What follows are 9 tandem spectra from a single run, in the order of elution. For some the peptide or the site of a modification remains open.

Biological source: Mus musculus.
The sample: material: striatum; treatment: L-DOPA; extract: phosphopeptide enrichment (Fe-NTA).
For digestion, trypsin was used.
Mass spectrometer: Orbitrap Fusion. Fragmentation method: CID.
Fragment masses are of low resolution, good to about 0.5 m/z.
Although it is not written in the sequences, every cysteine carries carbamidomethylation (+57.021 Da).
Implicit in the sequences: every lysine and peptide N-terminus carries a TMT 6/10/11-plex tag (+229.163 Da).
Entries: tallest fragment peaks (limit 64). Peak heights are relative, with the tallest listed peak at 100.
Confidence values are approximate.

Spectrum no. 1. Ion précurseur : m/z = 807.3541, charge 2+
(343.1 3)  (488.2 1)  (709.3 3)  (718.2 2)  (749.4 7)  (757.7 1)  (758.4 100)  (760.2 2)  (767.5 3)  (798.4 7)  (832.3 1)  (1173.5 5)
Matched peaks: y3+ +PAR (343.1) | b2+ +EE (488.2) | b6+ (832.3) | b11-H3PO4+ (1173.5) | precursor-H3PO4++ (758.4) | precursor-H2O++ (798.4)
Proposed sequence: EEGTGESAGGS(ph)PAR (about even, 45%); EEGTGES(ph)AGGSPAR (less likely, 10%)

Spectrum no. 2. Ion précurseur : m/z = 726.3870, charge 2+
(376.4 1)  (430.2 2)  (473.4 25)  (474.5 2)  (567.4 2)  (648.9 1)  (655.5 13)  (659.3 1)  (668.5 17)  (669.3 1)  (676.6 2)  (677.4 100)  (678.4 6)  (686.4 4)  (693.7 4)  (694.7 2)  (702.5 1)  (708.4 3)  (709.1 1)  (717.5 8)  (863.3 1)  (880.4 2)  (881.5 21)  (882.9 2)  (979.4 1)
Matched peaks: y2+ +PK (473.4) | b3+ +SLH (567.4) | b7-H3PO4+ (881.5) | precursor-H3PO4++ (677.4) | precursor-H2O++ (717.5) | y2+ 13C (474.5)
Proposed sequence: SLHGSTS(ph)PK (more likely than not, 75%); SLHGS(ph)TSPK (less likely, 15%); SLHGST(ph)SPK (less likely, 5%)
From protein: Potassium voltage-gated channel subfamily B member 1 (Kcnb1, Q03717) | Residues: 776-784 | Organism: Mus musculus

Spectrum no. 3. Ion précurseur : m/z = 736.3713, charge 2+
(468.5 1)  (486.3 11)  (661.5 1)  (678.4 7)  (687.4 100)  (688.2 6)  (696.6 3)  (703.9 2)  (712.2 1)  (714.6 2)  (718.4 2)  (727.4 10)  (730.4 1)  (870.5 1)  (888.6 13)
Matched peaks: y4+ (486.3) | b8-H3PO4+ (888.6) | precursor-H3PO4++ (687.4) | precursor-H2O++ (727.4)
Proposed sequence: TATSASAS(ph)PTLR (about even, 45%); TATSAS(ph)ASPTLR (less likely, 10%)

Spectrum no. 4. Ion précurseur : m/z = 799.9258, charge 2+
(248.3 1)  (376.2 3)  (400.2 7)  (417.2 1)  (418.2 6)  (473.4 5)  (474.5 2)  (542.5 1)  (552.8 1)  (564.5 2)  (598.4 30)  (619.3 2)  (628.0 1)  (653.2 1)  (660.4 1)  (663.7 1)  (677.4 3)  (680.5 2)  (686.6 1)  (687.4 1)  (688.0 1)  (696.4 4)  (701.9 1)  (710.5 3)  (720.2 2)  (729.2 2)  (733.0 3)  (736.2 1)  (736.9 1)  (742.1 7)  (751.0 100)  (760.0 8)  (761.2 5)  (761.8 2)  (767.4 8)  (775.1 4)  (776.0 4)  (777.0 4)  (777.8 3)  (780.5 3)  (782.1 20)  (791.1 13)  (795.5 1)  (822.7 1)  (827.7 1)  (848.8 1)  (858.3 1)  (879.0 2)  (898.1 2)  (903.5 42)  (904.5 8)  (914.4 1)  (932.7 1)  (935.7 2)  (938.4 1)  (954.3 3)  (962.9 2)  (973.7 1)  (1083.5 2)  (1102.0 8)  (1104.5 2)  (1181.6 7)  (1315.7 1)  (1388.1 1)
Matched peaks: y1+ +K (376.2) | y3+ +TS (564.5) | y4+ +L (677.4) | y6+ +PE (903.5) | y8+ +PT(ph) (1181.6) | b2+ +ST (418.2) | b4+ +PT(ph) (696.4) | b2-H2O+ (400.2) | b4-H3PO4+ (598.4) | precursor-H3PO4++ (751.0) | precursor-H2O++ (791.1) | y6+ 13C (904.5)
Proposed sequence: STPT(ph)PELTSK (highly likely, 95%)
PTMs: phosphorylation on T4 | Cleavages seen: 5 of 9 | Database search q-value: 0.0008 | From protein: SH3-containing GRB2-like protein 3-interacting protein 1 (Sgip1, Q8VD37) | Residues: 179-188 | Organism: Mus musculus

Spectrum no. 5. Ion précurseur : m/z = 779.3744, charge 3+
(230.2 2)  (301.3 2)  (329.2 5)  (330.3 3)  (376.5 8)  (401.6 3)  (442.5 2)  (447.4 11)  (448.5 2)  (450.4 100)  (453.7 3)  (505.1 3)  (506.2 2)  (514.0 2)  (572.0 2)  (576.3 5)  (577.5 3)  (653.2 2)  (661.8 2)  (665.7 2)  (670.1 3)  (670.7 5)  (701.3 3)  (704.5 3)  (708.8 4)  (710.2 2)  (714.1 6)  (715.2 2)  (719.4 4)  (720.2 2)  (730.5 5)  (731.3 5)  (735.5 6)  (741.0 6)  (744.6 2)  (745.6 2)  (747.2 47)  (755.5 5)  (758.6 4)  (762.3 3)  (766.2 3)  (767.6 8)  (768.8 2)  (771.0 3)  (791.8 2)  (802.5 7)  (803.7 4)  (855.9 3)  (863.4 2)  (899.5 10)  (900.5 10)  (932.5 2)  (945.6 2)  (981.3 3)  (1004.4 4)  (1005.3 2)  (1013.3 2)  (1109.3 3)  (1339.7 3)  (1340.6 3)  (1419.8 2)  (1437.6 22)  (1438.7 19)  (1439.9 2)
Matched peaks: y2+ +AK (447.4) | y3+ +E (576.3) | y5+ +PE (802.5) | y6+ +P (899.5) | y6++ (450.4) | y8++ +DQ (572.0) | y15++ (1004.4) | b1+ +V (329.2) | b5+ (863.4) | b10+ (1437.6) | b14++ (945.6) | a1+ (301.3) | precursor-H3PO4+++ (747.2) | y2+ 13C (448.5) | b10+ 13C (1438.7)
Proposed sequence: VPT(ph)QQSEDDQPPEEAK (highly likely, 85%); VPTQQS(ph)EDDQPPEEAK (less likely, 10%)
PTMs: phosphorylation on T3 | Cleavages seen: 7 of 15 | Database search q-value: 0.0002 | From protein: 480-kDa ankyrinG (Ank3, W6PPR4) | Residues: 2667-2682 | Organism: Mus musculus

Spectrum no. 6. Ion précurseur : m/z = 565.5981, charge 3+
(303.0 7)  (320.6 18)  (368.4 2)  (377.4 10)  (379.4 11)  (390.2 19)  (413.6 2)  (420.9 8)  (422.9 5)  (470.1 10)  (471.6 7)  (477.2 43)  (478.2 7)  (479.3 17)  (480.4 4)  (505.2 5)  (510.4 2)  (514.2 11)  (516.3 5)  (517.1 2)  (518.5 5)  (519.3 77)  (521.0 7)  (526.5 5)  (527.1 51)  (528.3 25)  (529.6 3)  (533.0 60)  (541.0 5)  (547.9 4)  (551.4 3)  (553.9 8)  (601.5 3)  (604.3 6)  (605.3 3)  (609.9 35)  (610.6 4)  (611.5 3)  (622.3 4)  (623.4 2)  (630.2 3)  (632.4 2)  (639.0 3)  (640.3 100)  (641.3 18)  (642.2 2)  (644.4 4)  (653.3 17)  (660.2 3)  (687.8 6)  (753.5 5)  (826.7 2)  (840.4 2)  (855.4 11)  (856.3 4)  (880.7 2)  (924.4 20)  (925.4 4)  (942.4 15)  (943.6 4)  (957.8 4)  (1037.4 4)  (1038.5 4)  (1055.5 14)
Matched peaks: y3+ +SQR (390.2) | y4+ +S (477.2) | y5+ +Y (640.3) | y5++ (320.6) | y6+ +I (753.5) | y6++ (377.4) | y7+ +S (840.4) | y7++ (420.9) | b5+ (855.4) | b6+ +S (942.4) | b7+ +I (1055.5) | b8++ +Y (609.9) | b9++ +S (653.3) | y5-H2O+ (622.3) | b5-H3PO4++ (379.4) | b6-H2O+ (924.4) | b7-H2O+ (1037.4) | b7-H3PO4++ (479.3) | b7-H2O++ (519.3) | b9-H3PO4++ (604.3) | precursor-H3PO4+++ (533.0) | y4+ 13C (478.2) | y5+ 13C (641.3) | b5+ 13C (856.3) | b6-H2O+ 13C (925.4)
Proposed sequence: TLS(ph)DESIYSSQR (more likely than not, 65%); T(ph)LSDESIYSSQR (less likely, 30%)
From protein: Signal-induced proliferation-associated 1-like protein 1 (Sipa1l1, Q8C0T5) | Residues: 1562-1573 | Organism: Mus musculus

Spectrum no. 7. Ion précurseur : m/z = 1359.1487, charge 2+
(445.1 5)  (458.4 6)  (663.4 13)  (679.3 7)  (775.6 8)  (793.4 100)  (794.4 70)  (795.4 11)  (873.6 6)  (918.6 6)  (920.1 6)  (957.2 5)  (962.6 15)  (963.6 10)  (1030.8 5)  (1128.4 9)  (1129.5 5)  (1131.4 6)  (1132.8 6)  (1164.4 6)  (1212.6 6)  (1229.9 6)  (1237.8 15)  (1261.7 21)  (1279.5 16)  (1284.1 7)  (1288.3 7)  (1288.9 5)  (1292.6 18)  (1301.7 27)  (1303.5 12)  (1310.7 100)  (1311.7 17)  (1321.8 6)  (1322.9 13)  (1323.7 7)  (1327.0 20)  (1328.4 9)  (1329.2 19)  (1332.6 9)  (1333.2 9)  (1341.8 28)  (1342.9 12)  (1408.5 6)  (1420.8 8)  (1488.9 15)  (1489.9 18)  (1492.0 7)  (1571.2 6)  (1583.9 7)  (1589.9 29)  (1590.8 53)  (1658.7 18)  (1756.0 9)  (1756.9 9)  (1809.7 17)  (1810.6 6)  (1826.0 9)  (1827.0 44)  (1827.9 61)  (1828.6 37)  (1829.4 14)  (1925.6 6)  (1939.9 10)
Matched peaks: y7+ (793.4) | y10+ +PGT(ph) (1128.4) | y16+ (1658.7) | y17+ +P (1756.0) | b5+ (663.4) | b8+ +PTT (962.6) | b14+ (1488.9) | b15+ +T (1589.9) | y6-NH3+ (679.3) | y11-H3PO4+ (1131.4) | y11-NH3+ (1212.6) | y18-H2O++ (920.1) | y19-H2O+ (1939.9) | b18-H3PO4+ (1827.0) | precursor-H3PO4++ (1310.7) | b8+ 13C (963.6) | y10+ 13C (1129.5) | b14+ 13C (1489.9) | y17+ 13C (1756.9) | b18-H3PO4+ 13C (1827.9)
Proposed sequence: SGTSTPTTPGSTAITPGT(ph)PPSYSSR (more likely than not, 80%)

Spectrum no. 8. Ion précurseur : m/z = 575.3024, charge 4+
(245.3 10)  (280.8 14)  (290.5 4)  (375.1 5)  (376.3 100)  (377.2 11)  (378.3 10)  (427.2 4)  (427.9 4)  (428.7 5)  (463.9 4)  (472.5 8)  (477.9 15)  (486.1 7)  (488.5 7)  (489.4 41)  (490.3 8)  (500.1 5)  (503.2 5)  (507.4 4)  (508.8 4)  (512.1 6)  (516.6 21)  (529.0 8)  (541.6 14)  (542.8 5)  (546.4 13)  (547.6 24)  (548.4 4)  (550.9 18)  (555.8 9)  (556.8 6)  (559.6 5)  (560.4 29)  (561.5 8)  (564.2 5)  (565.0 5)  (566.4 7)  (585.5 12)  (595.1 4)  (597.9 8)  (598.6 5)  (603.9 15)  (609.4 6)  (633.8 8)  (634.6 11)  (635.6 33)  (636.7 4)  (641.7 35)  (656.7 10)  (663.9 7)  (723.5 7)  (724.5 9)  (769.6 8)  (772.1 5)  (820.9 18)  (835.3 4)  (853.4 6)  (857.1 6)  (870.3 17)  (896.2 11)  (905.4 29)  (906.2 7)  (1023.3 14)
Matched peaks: y1+ +K (376.3) | y2+ +L (489.4) | y2++ (245.3) | y3+ +A (560.4) | y3++ (280.8) | y7++ (516.6) | y11++ (723.5) | b4+ (724.5) | b5+ +E (853.4) | b6++ +T (477.9) | b9++ +SLI (634.6) | b13++ (870.3) | b14++ +A (905.4) | b3-H2O+ (609.4) | b5-H2O+ (835.3) | b7-H2O+ (1023.3) | b8-H3PO4++ (529.0) | b9-H3PO4++ (585.5) | y2-NH3+ or b7-H3PO4++ (472.5) | precursor-H3PO4++++ (550.9) | y1+ 13C (377.2) | y2+ 13C (490.3) | y3+ 13C (561.5)
Proposed sequence: ETS(ph)PETSLIQDEVALK (more likely than not, 75%); ET(ph)SPETSLIQDEVALK (less likely, 10%)
From protein: Microtubule-associated protein 2 (Map2, P20357) | Residues: 1159-1174 | Organism: Mus musculus

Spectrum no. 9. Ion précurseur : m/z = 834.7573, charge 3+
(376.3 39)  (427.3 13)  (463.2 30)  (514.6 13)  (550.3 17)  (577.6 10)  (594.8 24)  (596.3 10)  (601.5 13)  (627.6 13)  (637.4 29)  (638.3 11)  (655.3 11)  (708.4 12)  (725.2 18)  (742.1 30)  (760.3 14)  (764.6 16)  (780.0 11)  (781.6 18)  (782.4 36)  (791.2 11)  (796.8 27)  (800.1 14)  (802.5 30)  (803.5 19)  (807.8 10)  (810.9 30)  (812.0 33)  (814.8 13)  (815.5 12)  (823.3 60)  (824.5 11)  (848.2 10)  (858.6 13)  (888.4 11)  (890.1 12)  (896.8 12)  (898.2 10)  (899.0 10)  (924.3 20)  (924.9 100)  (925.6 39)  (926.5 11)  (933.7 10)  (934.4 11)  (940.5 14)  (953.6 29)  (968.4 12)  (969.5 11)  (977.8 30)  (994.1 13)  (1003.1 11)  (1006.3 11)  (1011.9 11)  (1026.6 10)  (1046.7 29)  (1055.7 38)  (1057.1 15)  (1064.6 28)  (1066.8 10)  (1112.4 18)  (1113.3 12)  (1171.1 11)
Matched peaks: y1+ +K (376.3) | y2+ +S (463.2) | y3+ +S (550.3) | y4+ +S (637.4) | y5+ +A (708.4) | y7+ +MT (940.5) | y15++ (924.9) | b5+ (655.3) | b13++ (782.4) | b15++ +MT (898.2) | b16++ +A (933.7) | y4+ 13C (638.3)
Proposed sequence: SPPSGSQS(ph)LLEGIMTASSSK (more likely than not, 65%); SPPSGS(ph)QSLLEGIMTASSSK (less likely, 20%)
From protein: 182 kDa tankyrase-1-binding protein (Tnks1bp1, P58871) | Residues: 1437-1456 | Organism: Mus musculus